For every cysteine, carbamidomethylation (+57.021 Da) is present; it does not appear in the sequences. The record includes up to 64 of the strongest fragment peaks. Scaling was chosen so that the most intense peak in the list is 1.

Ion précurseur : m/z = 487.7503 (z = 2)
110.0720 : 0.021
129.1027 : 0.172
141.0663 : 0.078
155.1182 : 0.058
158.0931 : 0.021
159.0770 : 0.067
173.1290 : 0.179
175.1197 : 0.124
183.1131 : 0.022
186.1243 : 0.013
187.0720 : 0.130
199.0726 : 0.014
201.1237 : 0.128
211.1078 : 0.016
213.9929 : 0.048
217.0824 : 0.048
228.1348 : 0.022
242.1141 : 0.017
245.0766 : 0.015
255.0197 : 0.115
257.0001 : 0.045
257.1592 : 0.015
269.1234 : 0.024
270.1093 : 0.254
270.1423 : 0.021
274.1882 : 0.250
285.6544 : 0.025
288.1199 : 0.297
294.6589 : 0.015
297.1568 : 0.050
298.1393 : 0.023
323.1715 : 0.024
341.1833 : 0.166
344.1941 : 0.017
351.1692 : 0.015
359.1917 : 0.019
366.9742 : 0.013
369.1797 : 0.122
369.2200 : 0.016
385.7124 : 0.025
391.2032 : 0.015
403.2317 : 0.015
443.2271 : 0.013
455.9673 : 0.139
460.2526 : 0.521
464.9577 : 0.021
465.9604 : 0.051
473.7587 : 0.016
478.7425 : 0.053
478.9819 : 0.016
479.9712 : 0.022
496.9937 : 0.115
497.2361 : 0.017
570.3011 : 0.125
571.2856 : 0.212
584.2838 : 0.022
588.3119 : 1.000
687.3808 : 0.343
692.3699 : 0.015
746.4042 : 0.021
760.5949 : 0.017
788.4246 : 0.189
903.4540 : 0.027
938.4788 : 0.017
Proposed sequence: ADTVQGEVR
Match probability: 99%
Alternative assignments: nothing close
Modifications: none; Formula: C39H67N13O16; Calculated mass: 973.4829 Da; Mass error: +3.3 ppm; Explained intensity: 75%; Bond coverage: 8 of 8; From protein: Ketimine reductase mu-crystallin (CRYM, Q14894); Location: 178-186; Protein's organism: Homo sapiens
What each peak is: 175.1197 (y1) | 274.1882 (y2) | 403.2317 (y3) | 460.2526 (y4) | 588.3119 (y5) | 294.6589 (y5 2+) | 687.3808 (y6) | 344.1941 (y6 2+) | 788.4246 (y7) | 903.4540 (y8) | 187.0720 (b2) | 288.1199 (b3) | 158.0931 (y1-NH3) | 257.1592 (y2-NH3) | 443.2271 (y4-NH3) | 570.3011 (y5-H2O) | 571.2856 (y5-NH3) | 285.6544 (y5-H2O 2+) | 385.7124 (y7-H2O 2+) | 270.1093 (b3-H2O) | 369.1797 (b4-H2O) | 497.2361 (b5-H2O) | 159.0770 (a2) | 478.7425 (prec-H2O 2+) | 173.1290 (int(TV-CO)) | 183.1131 (int(TV-H2O)) | 199.0726 (int(DT-H2O)) | 201.1237 (int(TV)) | 217.0824 (int(DT)) | 228.1348 (int(VQ))

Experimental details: Source species: Homo sapiens. Fragmentation was done with HCD.